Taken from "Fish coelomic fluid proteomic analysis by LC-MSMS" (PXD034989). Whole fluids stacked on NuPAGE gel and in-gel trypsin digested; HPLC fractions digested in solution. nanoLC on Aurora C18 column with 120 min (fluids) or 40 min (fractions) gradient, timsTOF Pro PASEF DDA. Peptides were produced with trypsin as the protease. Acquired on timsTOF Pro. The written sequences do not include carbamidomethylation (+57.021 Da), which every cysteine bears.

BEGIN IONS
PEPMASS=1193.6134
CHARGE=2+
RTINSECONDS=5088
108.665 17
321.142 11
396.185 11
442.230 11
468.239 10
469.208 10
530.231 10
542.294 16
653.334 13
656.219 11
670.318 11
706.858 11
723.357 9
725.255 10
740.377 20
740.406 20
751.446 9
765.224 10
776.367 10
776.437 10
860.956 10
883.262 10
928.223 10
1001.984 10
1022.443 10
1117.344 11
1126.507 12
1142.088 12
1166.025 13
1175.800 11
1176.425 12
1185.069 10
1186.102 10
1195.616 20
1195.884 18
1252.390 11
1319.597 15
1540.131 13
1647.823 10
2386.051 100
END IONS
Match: VVGGEVAQPNSWPWQISLQYK
Certainty: low
Observed mass: 2385.212 Da
Marked peaks:
442.23: b5
723.36: b8-NH3
740.41: b8
751.45: y6